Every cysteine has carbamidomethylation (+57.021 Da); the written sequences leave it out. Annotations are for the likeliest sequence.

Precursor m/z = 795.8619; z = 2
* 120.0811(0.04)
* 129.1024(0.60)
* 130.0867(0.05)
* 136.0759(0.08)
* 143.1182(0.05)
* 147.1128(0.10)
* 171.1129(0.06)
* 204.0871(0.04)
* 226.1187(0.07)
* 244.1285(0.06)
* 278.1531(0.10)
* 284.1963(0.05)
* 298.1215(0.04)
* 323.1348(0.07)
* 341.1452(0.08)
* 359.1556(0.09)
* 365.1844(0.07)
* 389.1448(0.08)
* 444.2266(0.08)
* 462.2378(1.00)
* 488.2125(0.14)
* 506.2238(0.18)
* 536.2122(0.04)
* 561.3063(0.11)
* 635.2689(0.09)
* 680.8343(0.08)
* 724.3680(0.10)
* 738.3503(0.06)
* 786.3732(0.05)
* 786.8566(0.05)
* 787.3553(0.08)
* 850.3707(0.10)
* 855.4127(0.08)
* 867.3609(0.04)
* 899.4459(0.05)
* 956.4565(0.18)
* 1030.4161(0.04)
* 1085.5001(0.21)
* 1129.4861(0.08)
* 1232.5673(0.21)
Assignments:
m/z 147.1128: y1
m/z 278.1531: y2
m/z 365.1844: y3
m/z 462.2378: y4
m/z 561.3063: y5
m/z 724.3680: y6
m/z 855.4127: y7
m/z 956.4565: y8
m/z 1085.5001: y9
m/z 1232.5673: y10
m/z 680.8343: y11 2+
m/z 738.3503: y12 2+
m/z 359.1556: b3
m/z 506.2238: b4
m/z 635.2689: b5
m/z 867.3609: b7
m/z 1030.4161: b8
m/z 1129.4861: b9
m/z 129.1024: y1-H2O
m/z 130.0867: y1-NH3
m/z 444.2266: y4-H2O
m/z 341.1452: b3-H2O
m/z 488.2125: b4-H2O
m/z 786.8566: parent-H2O 2+
m/z 787.3553: parent-NH3 2+
m/z 244.1285: DK internal
m/z 120.0811: imm(F)
m/z 136.0759: imm(Y)
Call: DDKFETMYVPSMK
Est. probability: 99%
Mods: none; Formula: C70H107N15O23S2; Precursor mass error: -0.8 ppm; Matched intensity: 85%; Bond coverage: 12 of 12; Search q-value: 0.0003; From protein: K Homology domain-containing protein (PSYICH_LOCUS2479, A0A9P0G957); Position in protein: 62-74; Protein's organism: Psylliodes chrysocephalus; Measured neutral mass: 1589.709 Da; Order not shown by the fragments: none

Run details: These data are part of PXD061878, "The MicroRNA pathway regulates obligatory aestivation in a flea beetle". Taxon: Psylliodes chrysocephalus. Conditions of this sample: material: whole body, adult females (pool of 4). Proteolysis: trypsin. Spectra from Q Exactive, fragmentation method HCD.